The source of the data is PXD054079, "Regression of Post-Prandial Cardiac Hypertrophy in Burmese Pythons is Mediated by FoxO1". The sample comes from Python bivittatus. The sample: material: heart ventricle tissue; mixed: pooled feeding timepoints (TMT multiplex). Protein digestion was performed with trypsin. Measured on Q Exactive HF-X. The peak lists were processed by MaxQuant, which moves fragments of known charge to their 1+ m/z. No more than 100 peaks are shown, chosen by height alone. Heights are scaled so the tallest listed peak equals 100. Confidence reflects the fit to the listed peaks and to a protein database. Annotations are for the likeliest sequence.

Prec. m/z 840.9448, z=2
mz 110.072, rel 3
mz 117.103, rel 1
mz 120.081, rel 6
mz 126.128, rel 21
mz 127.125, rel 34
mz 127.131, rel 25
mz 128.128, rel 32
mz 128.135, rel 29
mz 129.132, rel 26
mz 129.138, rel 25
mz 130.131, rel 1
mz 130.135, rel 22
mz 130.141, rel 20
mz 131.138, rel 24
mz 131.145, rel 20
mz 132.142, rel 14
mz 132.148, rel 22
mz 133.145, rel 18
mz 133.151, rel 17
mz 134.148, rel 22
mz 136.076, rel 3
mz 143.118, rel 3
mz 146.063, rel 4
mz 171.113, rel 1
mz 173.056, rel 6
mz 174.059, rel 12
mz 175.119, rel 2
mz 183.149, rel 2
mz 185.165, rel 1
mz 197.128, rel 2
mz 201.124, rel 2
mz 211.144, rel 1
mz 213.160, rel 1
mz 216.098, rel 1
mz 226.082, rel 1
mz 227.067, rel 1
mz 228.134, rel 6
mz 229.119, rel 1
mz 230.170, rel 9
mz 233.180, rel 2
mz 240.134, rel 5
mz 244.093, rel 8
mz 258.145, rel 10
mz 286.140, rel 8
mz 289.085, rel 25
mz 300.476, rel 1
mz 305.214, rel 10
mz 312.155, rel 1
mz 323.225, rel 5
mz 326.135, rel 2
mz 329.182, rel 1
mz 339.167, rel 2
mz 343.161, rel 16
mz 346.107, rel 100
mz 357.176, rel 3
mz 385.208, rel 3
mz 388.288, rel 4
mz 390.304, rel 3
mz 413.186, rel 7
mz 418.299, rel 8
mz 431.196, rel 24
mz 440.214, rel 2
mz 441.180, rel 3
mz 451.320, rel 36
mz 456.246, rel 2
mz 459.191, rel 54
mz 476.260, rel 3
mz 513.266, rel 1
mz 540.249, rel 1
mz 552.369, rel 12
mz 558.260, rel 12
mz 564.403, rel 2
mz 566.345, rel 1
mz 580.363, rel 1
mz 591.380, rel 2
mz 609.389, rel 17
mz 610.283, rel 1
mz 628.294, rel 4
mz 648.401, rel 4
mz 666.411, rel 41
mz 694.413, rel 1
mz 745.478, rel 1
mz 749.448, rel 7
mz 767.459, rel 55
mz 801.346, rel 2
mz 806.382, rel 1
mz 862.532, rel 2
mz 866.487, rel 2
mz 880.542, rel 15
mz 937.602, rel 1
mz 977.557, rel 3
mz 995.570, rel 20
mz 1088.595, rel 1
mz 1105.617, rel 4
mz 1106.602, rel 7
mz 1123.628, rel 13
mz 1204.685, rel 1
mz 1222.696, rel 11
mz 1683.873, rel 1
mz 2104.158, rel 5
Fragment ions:
y1 +K[TMTpro]: 451.32
y2 +T: 552.37
y3 +G: 609.39
y4 +G: 666.41
y5 +T: 767.46
y6 +I: 880.54
y7 +D: 995.57
y8 +Q: 1123.63
y9 +V: 1222.70
b1 +[Acetyl]-M: 174.06
b2 +D: 289.09
b3 +G: 346.11
b4 +I: 459.19
b5 +V: 558.26
b7 +QD: 801.35
y3-H2O: 591.38
y4-H2O: 648.40
y5-H2O: 749.45
y6-H2O: 862.53
y7-H2O: 977.56
y8-H2O: 1105.62
y8-NH3: 1106.60
y9-H2O: 1204.69
b4-H2O: 441.18
b5-H2O: 540.25
a1: 146.06
a4: 431.20
internal GI-CO: 143.12
internal GI: 171.11
internal DG: 173.06
internal IV-CO: 185.17
internal DI-CO: 201.12
internal IV: 213.16
internal TGG: 216.10
internal VQ: 228.13
internal DI: 229.12
internal QD: 244.09
internal DGI: 286.14
internal ITGG: 329.18
internal VQD: 343.16
internal QDI: 357.18
internal DGIV: 385.21
internal IVQD: 456.25
cleaved tag: 305.21
reporter: 126.13
reporter: 127.13
reporter: 127.13
reporter: 128.13
reporter: 128.14
reporter: 129.13
reporter: 129.14
reporter: 130.13
reporter: 130.14
reporter: 130.14
reporter: 131.14
reporter: 131.15
reporter: 132.14
reporter: 132.15
reporter: 133.15
reporter: 133.15
reporter: 134.15
Peptide call: [Acetyl]-MDGIVQDITGGTK[TMTpro] (prob. 0.99)
PTMs: acetylation on the N-terminus and a TMTpro tag on K13
Chemical formula: C65[13C]7H122N16[15N]2O25S
Theoretical neutral mass: 1679.8725 Da
Intensity explained: 89%
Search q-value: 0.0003
Source protein: Polypyrimidine tract-binding protein 1 (PTBP1, A0A9F5IKR7)
Protein's organism: Python bivittatus
Order taken from the database: none